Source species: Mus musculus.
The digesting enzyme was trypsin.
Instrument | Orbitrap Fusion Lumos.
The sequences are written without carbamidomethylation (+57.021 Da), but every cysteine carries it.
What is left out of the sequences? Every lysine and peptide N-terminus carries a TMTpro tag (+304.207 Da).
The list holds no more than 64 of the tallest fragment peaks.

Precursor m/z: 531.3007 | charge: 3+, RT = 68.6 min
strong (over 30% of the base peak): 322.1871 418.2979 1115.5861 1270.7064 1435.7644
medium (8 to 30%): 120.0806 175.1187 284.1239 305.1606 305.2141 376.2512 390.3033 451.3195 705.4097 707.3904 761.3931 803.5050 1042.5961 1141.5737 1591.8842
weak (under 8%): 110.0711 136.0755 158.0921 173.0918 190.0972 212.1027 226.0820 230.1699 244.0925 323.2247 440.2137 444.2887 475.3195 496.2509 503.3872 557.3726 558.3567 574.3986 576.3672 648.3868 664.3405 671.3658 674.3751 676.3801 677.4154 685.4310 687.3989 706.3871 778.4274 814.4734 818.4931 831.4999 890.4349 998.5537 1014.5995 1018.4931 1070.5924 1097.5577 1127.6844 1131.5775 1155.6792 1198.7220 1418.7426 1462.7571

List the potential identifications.
RLQEPNLDFR
Certainty: very strong

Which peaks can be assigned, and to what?
imm F 120.0806
y1-NH3 158.0921
y1 175.1187
int PN 212.1027
y2-NH3 305.1606
intact tag 305.2141
y2 322.1871
int PNLD 440.2137
b2-NH3 557.3726
b2 574.3986
y5 664.3405
b3-NH3 685.4310
y6 761.3931
a4 803.5050
b4-NH3 814.4734
b4 831.4999
y7 890.4349
a6 1014.5995
y8 1018.4931
b6 1042.5961
a7 1127.6844
y9 1131.5775
b7 1155.6792
b8 1270.7064
prec 1591.8842